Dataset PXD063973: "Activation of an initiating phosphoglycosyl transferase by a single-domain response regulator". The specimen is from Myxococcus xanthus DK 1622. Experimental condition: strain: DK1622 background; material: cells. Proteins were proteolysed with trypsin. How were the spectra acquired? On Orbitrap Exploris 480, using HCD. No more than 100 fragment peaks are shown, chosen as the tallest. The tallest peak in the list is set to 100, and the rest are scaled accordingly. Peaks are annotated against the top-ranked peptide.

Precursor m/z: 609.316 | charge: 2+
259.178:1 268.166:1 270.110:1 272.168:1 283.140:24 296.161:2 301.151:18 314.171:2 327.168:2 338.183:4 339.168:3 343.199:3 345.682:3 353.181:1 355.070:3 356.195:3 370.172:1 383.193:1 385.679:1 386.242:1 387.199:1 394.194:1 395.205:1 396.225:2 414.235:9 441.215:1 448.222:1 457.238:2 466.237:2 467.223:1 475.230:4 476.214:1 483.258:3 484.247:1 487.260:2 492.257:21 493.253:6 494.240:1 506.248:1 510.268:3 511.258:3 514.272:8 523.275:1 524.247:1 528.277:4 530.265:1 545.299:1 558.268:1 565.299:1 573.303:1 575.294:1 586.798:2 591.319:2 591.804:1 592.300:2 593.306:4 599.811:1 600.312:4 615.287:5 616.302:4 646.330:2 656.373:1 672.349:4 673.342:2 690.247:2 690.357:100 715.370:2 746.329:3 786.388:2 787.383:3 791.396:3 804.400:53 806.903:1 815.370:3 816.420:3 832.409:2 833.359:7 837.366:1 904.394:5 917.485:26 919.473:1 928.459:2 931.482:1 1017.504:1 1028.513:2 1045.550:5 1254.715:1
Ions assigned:
338.183 → y2
395.205 → y3
492.257 → y4
593.306 → y5
690.357 → y6
345.682 → y6²⁺
804.400 → y7
917.485 → y8
1045.550 → y9
523.275 → y9²⁺
301.151 → b3
414.235 → b4
528.277 → b5
475.230 → y4-NH3
575.294 → y5-H2O
672.349 → y6-H2O
786.388 → y7-H2O
394.194 → y7-NH3²⁺
1028.513 → y9-NH3
514.272 → y9-H2O²⁺
283.140 → b3-H2O
396.225 → b4-H2O
510.268 → b5-H2O
386.242 → a4
600.312 → p-H2O²⁺
296.161 → internal PTP
343.199 → internal TQL
353.181 → internal PTPG
356.195 → internal QLN
457.238 → internal TQLN
Hits:
- ATQLNPTPGYR - 0.99
Modified residues: none
Intensity explained: 73%
Bonds covered: 8 of 10
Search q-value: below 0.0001
Measured neutral mass: 1216.617 Da
Another precursor seems to contribute: EALASMGGNPDR (2+, m/z 609.28): b3 314.171, y3 387.199, y6 615.287, y7 746.329, y8 833.359, y9 904.394